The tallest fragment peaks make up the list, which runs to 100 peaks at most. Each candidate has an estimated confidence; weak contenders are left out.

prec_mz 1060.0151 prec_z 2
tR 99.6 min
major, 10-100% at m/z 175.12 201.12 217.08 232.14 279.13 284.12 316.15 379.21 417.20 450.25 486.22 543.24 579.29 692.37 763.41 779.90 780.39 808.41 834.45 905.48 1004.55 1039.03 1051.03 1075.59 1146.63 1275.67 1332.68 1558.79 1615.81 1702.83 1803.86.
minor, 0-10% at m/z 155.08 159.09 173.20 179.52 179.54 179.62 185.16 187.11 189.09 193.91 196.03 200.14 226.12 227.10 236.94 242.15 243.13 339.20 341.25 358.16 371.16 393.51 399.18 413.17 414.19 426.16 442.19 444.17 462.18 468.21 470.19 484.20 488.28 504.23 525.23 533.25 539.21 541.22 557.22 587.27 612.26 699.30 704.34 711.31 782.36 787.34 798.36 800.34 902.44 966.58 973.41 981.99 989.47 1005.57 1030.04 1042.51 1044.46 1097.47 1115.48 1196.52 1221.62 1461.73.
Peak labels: {"y1 +R": 175.12, "y2 +G": 232.14, "y3 +F": 379.21, "y4 +A": 450.25, "y5 +E": 579.29, "y6 +L": 692.37, "y7 +A": 763.41, "y8 +A": 834.45, "y9 +A": 905.48, "y10 +V": 1004.55, "y11 +A": 1075.59, "y12 +A": 1146.63, "y13 +E": 1275.67, "y14 +G": 1332.68, "y15 +E": 1461.73, "y16 +P": 1558.79, "y16++": 779.90, "y17 +G": 1615.81, "y17++": 808.41, "y18 +S": 1702.83, "y19 +T": 1803.86, "y19++": 902.44, "b2 +TD": 217.08, "b3 +V": 316.15, "b4 +T": 417.20, "b5 +S": 504.23, "b8 +GPE": 787.34, "b10 +GE": 973.41, "b11 +A": 1044.46, "b12 +A": 1115.48, "b4-H2O": 399.18, "b5-H2O": 486.22, "b6-H2O": 543.24, "b12-H2O": 1097.47, "a2": 189.09, "int. GP": 155.08, "int. VT": 201.12, "int. PE": 227.10, "int. AAV": 242.15, "int. LE": 243.13, "int. GPE": 284.12, "int. SGPE": 371.16, "int. PEGE": 413.17, "int. PEGEA": 484.20}
Proposed peptide: TDVTSGPEGEAAVAAALEAFGR 99%
Modifications: none | Calculated monoisotopic mass: 2118.0229 Da | Matched intensity: 80% | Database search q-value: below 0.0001 | Measured neutral mass: 2118.016 Da | Order not shown by the fragments: T1-D2

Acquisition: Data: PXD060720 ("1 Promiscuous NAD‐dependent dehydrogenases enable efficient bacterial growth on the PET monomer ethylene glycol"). organism=Paracoccus denitrificans SD1. Sample details: material: cells. The peptides result from digestion with trypsin. MS instrument: Orbitrap Exploris 480 | fragmentation: HCD.